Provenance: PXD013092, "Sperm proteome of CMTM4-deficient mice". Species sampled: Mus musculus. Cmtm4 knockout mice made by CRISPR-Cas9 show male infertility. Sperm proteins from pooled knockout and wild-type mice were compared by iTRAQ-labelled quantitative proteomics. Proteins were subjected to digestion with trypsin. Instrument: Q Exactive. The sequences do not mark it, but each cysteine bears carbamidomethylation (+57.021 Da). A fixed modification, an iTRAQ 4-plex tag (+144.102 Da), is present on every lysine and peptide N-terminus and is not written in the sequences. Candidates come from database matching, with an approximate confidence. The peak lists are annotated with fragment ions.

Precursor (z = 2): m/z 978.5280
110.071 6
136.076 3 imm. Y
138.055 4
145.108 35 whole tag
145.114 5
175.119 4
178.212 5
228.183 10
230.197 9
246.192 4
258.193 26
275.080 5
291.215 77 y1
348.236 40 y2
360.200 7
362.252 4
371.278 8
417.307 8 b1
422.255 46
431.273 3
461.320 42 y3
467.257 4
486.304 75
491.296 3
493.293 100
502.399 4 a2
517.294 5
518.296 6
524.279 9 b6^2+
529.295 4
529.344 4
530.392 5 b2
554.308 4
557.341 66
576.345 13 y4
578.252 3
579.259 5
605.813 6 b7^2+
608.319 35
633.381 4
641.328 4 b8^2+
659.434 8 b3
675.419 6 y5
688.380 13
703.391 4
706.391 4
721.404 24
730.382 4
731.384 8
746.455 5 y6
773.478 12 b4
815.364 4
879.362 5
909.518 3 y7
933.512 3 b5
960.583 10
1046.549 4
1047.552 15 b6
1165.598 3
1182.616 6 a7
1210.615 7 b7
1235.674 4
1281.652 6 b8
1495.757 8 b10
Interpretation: KLENCNYAVDLGK [almost certain]
Mods: only the fixed ones | Formula: C77[13C]9H142N21[15N]3O25S | Calculated monoisotopic mass: 1955.0512 Da | Intensity explained: 37% | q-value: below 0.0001 | Protein match: Plastin-2 (Lcp1, Q61233) | Stretches of unproven order: none